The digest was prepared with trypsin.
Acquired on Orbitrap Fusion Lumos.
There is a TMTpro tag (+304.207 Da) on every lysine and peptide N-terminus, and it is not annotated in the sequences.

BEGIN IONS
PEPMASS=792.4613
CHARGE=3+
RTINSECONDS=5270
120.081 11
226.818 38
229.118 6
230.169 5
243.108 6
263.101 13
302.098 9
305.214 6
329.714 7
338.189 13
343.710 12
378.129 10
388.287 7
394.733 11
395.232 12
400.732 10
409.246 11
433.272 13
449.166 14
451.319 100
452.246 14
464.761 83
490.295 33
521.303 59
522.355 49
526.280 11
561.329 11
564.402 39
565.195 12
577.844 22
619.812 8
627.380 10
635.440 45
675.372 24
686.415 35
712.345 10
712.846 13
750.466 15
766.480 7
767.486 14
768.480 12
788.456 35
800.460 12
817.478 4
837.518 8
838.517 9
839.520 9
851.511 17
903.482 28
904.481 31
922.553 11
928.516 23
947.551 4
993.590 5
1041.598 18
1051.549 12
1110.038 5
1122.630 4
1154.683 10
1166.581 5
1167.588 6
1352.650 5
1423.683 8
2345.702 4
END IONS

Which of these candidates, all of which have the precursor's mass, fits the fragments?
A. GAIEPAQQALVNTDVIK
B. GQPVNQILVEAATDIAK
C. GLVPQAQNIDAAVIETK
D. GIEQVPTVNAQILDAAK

B fits best.

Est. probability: 0.99
What each peak is:
m/z 305.214: tag ion
m/z 451.319: y1
m/z 490.295: b2
m/z 522.355: y2
m/z 635.440: y3
m/z 686.415: b4
m/z 750.466: y4
m/z 800.460: b5
m/z 851.511: y5
m/z 922.553: y6
m/z 928.516: b6
m/z 993.590: y7
m/z 1041.598: b7
m/z 1122.630: y8
m/z 1154.683: b8